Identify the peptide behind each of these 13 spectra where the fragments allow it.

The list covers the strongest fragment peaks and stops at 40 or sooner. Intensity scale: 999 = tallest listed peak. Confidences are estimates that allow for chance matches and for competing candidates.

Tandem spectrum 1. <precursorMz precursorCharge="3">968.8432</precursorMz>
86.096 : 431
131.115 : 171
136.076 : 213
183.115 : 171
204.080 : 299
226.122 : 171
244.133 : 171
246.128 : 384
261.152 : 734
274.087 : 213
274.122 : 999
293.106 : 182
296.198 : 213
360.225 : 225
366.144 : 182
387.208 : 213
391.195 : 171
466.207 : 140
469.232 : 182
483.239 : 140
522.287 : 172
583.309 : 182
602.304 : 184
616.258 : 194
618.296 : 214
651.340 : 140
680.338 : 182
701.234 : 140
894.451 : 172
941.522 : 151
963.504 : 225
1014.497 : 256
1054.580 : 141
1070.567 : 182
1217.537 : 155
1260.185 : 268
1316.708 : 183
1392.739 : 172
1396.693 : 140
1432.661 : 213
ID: LC[+57.0215]IYTDNSIRPEELLQMELLLVNK [0.60]; none of these [0.40]
Labelled peaks: 261.152: y2; 360.225: y3; 274.122: b2; 387.208: b3; 244.133: y2-NH3; 246.128: a2; 469.232: int PEEL; 86.096: imm L/I; 136.076: imm Y

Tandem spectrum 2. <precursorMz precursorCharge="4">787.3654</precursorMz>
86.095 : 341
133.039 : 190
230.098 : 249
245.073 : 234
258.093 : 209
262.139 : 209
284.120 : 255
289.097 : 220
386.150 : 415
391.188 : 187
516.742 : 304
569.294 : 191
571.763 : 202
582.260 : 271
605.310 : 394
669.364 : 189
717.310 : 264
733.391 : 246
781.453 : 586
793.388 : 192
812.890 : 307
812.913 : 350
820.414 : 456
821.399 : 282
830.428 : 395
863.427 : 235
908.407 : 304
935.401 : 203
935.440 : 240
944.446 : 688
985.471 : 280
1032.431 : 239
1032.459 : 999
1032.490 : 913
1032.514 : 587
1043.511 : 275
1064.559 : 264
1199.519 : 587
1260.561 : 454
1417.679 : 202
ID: KYDFYINVC[+57.0215]GPVSVSPC[+57.0215]QPDSGAC[+57.0215]QVAK [0.90]
Calculated monoisotopic mass: 3145.4307 Da | Error: +0.6 ppm | Residues the ladder does not order: K1-N7, C9-G10, P11-Q18, S21-A23, C24-K28
Labelled peaks: 605.310: y5; 820.414: y8; 935.440: y9; 1032.490: y10; 516.742: y10 2+; 944.446: b7; 1043.511: b8; 1260.561: b10; 571.763: y11-H2O 2+; 812.890: b14-H2O 2+; 289.097: int GAC[+57.0215]; 386.150: int PC[+57.0215]Q; 86.095: imm L/I

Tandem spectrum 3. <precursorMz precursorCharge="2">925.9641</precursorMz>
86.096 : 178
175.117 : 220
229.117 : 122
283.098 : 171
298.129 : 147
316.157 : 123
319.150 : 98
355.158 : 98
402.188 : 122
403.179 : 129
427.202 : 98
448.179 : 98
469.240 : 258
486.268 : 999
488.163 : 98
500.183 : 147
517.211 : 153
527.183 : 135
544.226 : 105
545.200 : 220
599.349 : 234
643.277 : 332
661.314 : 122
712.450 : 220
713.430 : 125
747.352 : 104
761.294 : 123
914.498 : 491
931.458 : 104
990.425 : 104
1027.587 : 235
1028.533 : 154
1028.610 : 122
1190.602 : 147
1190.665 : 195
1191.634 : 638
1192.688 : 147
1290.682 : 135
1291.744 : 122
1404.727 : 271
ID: EGNFNVYLSDLIPVDR [0.90]
Calculated monoisotopic mass: 1849.9210 Da | Error: -4.0 ppm | Residues the ladder does not order: E1-F4, N5-V6, S9-L11, P13-D15
Labelled peaks: 175.117: y1; 486.268: y4; 599.349: y5; 914.498: y8; 1027.587: y9; 1190.665: y10; 448.179: b4; 469.240: y4-NH3; 283.098: b3-H2O; 544.226: b5-H2O; 545.200: b5-NH3; 643.277: b6-H2O; 229.117: int DL; 86.096: imm L/I

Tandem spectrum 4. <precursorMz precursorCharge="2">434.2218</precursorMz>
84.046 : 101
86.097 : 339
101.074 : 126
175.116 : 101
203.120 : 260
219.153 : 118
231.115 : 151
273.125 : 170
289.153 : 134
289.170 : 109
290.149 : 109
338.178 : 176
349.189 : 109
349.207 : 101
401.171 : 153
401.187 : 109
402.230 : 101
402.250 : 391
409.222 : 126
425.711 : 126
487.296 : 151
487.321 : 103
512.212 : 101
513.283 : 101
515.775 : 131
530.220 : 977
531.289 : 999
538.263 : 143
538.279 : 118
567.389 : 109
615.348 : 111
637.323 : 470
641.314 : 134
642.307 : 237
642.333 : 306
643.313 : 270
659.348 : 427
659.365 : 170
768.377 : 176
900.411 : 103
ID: VMVEAYR [0.99]
Calculated monoisotopic mass: 866.4320 Da | Error: -3.4 ppm | Residues the ladder does not order: none
Labelled peaks: 175.116: y1; 338.178: y2; 409.222: y3; 538.263: y4; 637.323: y5; 768.377: y6; 231.115: b2; 203.120: a2; 425.711: p-NH3 2+

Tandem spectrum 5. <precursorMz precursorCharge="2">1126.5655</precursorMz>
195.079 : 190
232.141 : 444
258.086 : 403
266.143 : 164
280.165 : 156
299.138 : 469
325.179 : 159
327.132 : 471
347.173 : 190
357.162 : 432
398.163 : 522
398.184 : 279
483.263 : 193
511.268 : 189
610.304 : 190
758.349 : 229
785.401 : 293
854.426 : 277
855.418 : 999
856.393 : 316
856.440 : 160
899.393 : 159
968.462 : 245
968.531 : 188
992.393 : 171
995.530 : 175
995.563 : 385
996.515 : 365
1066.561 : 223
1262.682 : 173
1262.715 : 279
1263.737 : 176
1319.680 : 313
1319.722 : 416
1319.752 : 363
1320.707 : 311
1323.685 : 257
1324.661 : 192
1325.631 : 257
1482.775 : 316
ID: YYALVC[+57.0215]YGPGIPISTLHDGR [0.90]
Calculated monoisotopic mass: 2251.1096 Da | Error: +3.1 ppm | Residues the ladder does not order: A3-C6, P9-I11, P12-I13, S14-H17, G19-R20
Labelled peaks: 232.141: y2; 347.173: y3; 785.401: y7; 995.530: y9; 1262.682: y12; 1319.722: y13; 1482.775: y14; 327.132: b2; 299.138: a2

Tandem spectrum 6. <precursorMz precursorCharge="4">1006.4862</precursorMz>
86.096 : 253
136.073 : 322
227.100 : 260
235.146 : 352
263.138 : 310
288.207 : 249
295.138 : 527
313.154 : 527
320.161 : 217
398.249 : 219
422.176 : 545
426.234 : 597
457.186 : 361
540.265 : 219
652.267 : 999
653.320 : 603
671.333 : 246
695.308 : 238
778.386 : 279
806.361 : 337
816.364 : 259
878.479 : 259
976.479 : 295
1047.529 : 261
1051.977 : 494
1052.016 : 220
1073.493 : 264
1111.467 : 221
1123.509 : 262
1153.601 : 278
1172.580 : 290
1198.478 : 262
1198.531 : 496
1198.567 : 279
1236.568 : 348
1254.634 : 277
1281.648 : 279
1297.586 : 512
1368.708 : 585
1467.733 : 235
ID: VYGTPETELTYPTNIVAAPLAEEEHVSSATSITEC[+57.0215]DK [0.60]; none of these [0.40]
Labelled peaks: 422.176: y3; 652.267: y5; 1198.531: y11; 1297.586: y12; 1051.977: y19 2+; 263.138: b2; 320.161: b3; 1236.568: b11-H2O; 235.146: a2; 295.138: int PTN-H2O; 313.154: int PTN; 426.234: int PTNI; 540.265: int PLAEE; 86.096: imm L/I; 136.073: imm Y

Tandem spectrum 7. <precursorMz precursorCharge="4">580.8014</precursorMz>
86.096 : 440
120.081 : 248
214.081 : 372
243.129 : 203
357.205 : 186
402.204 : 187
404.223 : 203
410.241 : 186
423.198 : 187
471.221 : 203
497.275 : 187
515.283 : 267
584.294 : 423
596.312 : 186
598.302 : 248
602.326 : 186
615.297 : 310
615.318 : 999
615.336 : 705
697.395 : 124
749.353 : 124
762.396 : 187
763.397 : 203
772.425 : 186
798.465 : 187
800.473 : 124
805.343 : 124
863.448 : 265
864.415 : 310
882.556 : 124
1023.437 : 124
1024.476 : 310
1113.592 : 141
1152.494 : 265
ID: SSGVALSIAVGLLEC[+57.0215]TFPNTGAR [0.90]
Calculated monoisotopic mass: 2319.1893 Da | Error: -5.5 ppm | Residues the ladder does not order: S1-A5, I8-L13, E14-C15, P18-N19, T20-R23
Labelled peaks: 404.223: y4; 615.318: y6; 762.396: y7; 863.448: y8; 1152.494: y10; 402.204: b5; 515.283: b6; 602.326: b7; 598.302: y6-NH3; 214.081: b3-H2O; 497.275: b6-H2O; 584.294: b7-H2O; 697.395: b8-H2O; 86.096: imm L/I; 120.081: imm F

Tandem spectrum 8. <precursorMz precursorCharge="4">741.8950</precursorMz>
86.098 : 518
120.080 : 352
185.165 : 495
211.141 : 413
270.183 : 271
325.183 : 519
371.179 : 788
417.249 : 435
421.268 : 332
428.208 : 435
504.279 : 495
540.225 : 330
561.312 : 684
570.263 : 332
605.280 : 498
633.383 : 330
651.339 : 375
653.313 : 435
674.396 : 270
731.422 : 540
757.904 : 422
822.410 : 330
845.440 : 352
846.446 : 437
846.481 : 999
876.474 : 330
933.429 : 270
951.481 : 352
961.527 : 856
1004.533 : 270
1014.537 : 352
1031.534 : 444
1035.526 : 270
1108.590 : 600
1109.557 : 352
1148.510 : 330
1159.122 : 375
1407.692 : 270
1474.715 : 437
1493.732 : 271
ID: VLNPLLPYGPALIEHC[+57.0215]LLENGFSGNVK [0.60]; none of these [0.40]
Labelled peaks: 417.249: y4; 504.279: y5; 651.339: y6; 822.410: y8; 1474.715: y13; 1109.557: y20 2+; 933.429: y9-H2O; 185.165: a2; 540.225: int IEHC[+57.0215]; 86.098: imm L/I; 120.080: imm F

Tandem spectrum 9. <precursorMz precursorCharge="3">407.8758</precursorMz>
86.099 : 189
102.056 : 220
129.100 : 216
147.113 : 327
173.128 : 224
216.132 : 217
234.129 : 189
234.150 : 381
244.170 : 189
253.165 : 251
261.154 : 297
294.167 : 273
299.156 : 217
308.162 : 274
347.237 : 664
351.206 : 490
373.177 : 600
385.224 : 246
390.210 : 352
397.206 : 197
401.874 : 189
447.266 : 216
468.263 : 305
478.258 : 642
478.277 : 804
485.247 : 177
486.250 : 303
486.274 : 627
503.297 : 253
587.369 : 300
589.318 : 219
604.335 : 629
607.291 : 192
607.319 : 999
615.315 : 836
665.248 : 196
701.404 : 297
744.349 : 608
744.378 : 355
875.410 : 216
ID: LRDTEEMLSK [0.99]
Calculated monoisotopic mass: 1220.6071 Da | Error: -1.2 ppm | Residues the ladder does not order: L1-D3
Labelled peaks: 147.113: y1; 234.150: y2; 347.237: y3; 478.277: y4; 607.319: y5; 385.224: b3; 486.274: b4; 615.315: b5; 308.162: b5 2+; 744.349: b6; 875.410: b7; 216.132: y2-H2O; 589.318: y5-H2O; 253.165: b2-NH3; 468.263: b4-H2O; 299.156: b5-H2O 2+; 401.874: p-H2O 3+; 86.099: imm L/I; 102.056: imm E

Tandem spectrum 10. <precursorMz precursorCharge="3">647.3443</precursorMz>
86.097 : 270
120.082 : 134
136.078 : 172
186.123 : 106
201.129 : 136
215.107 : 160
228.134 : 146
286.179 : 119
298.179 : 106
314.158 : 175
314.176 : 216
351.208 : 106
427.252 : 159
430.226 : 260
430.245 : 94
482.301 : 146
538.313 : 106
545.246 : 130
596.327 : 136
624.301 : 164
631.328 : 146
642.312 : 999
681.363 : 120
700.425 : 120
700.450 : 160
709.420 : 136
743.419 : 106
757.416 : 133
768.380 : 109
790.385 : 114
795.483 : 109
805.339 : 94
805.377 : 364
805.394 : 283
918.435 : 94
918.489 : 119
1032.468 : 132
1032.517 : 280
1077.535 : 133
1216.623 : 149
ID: VDVIPVTAINLYPDGPEK [0.90]
Calculated monoisotopic mass: 1939.0302 Da | Error: -9.9 ppm | Residues the ladder does not order: V1-V3, P5-T7, A8-I9, N10-L11, G15-K18
Labelled peaks: 430.226: y4; 545.246: y5; 642.312: y6; 805.377: y7; 1032.517: y9; 1216.623: y11; 314.176: b3; 427.252: b4; 624.301: y6-H2O; 286.179: a3; 228.134: int IN; 298.179: int PVT; 482.301: int PVTAI; 86.097: imm L/I; 136.078: imm Y

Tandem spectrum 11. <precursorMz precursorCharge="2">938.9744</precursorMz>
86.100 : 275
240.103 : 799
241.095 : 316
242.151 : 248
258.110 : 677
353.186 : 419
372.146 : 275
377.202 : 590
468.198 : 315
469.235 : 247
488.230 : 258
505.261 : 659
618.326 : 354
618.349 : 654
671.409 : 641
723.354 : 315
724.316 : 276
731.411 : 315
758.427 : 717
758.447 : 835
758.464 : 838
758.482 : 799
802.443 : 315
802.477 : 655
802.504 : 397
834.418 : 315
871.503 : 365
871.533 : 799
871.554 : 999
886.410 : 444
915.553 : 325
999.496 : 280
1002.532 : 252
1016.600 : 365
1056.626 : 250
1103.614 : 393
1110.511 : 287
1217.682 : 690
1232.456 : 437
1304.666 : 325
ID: EQLDSSNSTIAILQTEK [0.99]
Calculated monoisotopic mass: 1875.9426 Da | Error: -4.4 ppm | Residues the ladder does not order: E1-Q2, L3-S6, A11-I12, T15-K17
Labelled peaks: 377.202: y3; 505.261: y4; 618.349: y5; 802.477: y7; 915.553: y8; 1016.600: y9; 1103.614: y10; 1217.682: y11; 258.110: b2; 488.230: y4-NH3; 353.186: b3-H2O

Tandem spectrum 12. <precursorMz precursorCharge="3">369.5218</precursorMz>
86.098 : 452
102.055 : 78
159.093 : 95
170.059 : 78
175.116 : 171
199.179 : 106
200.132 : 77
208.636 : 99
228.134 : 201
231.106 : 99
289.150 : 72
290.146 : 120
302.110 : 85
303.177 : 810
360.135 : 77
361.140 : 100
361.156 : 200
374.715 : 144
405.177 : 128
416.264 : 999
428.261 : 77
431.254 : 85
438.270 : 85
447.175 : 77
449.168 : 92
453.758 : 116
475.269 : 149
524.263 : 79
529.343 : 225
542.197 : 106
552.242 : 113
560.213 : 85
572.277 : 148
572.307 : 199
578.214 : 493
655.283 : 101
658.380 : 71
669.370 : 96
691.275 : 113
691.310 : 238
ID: MSTEEIIQR [0.98]
Calculated monoisotopic mass: 1105.5438 Da | Error: -0.2 ppm | Residues the ladder does not order: M1-E4
Labelled peaks: 175.116: y1; 303.177: y2; 416.264: y3; 208.636: y3 2+; 529.343: y4; 658.380: y5; 449.168: b4; 578.214: b5; 691.310: b6; 560.213: b5-H2O; 447.175: int STEE; 86.098: imm L/I; 102.055: imm E

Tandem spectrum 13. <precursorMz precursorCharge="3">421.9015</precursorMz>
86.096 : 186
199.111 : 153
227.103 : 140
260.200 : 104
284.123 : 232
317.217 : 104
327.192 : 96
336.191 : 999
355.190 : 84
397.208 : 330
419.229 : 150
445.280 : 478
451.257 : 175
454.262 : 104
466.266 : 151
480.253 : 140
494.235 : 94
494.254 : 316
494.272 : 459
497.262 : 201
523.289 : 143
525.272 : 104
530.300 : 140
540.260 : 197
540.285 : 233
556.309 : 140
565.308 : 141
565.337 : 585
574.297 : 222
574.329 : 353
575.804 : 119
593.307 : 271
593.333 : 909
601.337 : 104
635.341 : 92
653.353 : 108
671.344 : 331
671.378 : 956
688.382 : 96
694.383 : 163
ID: LPEGPVPEGAGLK [0.99]
Calculated monoisotopic mass: 1262.6871 Da | Error: -3.5 ppm | Residues the ladder does not order: P2-G4, G9-A10, L12-K13
Labelled peaks: 260.200: y2; 317.217: y3; 445.280: y5; 574.329: y6; 671.378: y7; 336.191: y7 2+; 575.804: y12 2+; 397.208: b4; 494.254: b5; 593.333: b6; 556.309: y6-H2O; 653.353: y7-H2O; 327.192: y7-H2O 2+; 466.266: a5; 565.337: a6; 199.111: int PE-CO; 227.103: int PE; 284.123: int PEG; 525.272: int PEGAGL; 86.096: imm L/I

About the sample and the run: Species: Homo sapiens. Deep one-shot shotgun proteome profiling of an adult human dermal fibroblast cell line using a two-meter monolithic silica C18 capillary column without prefractionation. Triplicate measurements were merged to build a customised protein database for a project on iPS cells. The protein sample was treated with trypsin for digestion. Run on TripleTOF 5600.